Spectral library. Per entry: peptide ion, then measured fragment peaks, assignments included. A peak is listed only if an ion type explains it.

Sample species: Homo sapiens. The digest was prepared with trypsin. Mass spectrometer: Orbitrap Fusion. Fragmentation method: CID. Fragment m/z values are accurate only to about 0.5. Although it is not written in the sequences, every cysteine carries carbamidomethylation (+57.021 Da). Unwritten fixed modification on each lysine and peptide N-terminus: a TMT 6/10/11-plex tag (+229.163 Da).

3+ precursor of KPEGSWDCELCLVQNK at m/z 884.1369
376.16	16	y1
407.47	14	b3++
490.42	29	y2
491.26	10	y2 isotope
587.49	18	b1
618.37	80	y3
619.37	23	y3 isotope
630.06	100	b7++
700.42	8	y4-NH3
717.48	52	y4
718.58	30	y4 isotope
774.82	55	b9++
830.44	27	y5
831.21	95	b10++
990.49	29	y6
1016.96	21	b13++
1081.49	62	b14++
1103.58	12	y7
1137.97	7	b15++
1258.71	8	b7
1392.84	8	y9
1661.04	8	b10
Conf.: 99%